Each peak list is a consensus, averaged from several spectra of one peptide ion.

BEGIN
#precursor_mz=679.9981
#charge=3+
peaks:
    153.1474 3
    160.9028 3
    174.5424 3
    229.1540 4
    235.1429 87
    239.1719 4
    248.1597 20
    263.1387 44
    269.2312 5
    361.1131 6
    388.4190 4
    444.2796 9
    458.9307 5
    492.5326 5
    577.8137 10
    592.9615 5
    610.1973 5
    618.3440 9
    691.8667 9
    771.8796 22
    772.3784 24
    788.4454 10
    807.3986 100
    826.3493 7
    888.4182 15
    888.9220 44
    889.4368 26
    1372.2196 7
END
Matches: {"VYAC[Carbamidomethyl]EVTHQGLSSPVTK[Hex]": "tentative, 60%"}
Marked peaks: [(235.1429, "a2"), (263.1387, "b2"), (361.1131, "internal AC[Carbamidomethyl]E"), (888.4182, "y15^2")]

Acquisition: Fragmentation = HCD.